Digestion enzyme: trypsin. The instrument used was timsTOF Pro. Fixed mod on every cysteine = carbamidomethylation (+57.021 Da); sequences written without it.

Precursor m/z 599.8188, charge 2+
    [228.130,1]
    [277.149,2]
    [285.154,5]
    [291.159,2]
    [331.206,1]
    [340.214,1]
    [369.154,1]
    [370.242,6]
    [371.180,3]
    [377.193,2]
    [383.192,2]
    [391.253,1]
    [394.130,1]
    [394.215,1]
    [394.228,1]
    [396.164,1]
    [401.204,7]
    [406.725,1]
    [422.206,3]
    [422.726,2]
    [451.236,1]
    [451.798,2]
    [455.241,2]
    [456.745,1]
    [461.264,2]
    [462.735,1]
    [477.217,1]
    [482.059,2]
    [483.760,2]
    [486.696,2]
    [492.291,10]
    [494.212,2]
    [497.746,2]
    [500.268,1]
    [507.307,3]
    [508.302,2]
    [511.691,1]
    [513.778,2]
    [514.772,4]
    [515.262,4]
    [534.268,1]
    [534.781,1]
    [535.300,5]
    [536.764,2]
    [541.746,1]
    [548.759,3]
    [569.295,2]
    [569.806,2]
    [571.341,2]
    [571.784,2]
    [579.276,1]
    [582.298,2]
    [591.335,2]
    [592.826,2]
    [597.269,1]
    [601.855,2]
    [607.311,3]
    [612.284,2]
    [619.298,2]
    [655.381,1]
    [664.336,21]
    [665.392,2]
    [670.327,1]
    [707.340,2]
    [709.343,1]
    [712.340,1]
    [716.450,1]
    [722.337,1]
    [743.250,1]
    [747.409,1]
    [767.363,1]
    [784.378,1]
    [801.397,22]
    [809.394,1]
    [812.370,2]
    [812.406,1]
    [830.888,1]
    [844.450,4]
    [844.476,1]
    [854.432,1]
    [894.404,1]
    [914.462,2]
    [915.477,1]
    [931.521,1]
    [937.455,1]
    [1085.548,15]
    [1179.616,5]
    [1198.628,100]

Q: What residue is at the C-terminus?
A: Arginine (R)

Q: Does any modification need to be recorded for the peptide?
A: None to report.

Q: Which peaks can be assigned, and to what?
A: 492.291 y(4)+, 607.311 y(5)+, 664.336 y(6)+, 801.397 y(7)+, 401.204 y(7)++, 514.772 y(9)++, 1085.548 y(10)+, 285.154 b(3)+, 535.300 b(5)+, 707.340 b(7)+, 854.432 b(8)+, 784.378 y(7)-NH3+, 534.268 y(10)-H2O++, 894.404 b(9)-NH3+, 1198.628 precursor+

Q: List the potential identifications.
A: IGNLHGDFGLR 0.99

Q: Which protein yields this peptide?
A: TonB-dependent receptor (CCNA_01021, A0A0H3C6A4), residues 697 to 707.